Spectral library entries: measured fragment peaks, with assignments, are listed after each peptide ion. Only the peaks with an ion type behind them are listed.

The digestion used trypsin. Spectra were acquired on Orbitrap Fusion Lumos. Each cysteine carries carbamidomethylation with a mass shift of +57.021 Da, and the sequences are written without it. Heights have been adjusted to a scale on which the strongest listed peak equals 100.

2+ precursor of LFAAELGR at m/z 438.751
115.086 (2) AA-CO internal
120.081 (41) F immonium
143.081 (3) AA internal
158.093 (2) y1-NH3
173.091 (1) AE-CO internal
175.119 (6) y1
191.117 (3) FA-CO internal
201.086 (2) AE internal
215.113 (3) y2-NH3
219.113 (3) FA internal
232.140 (3) y2
233.164 (44) a2
261.159 (16) b2
272.124 (6) AAE internal
328.198 (5) y3-NH3
332.196 (3) b3
345.223 (14) y3
385.208 (1) AAEL internal
457.238 (1) y4-NH3
474.266 (10) y4
545.303 (29) y5
599.317 (1) y6-NH3
616.340 (100) y6
763.409 (29) y7
Probability correct: 0.99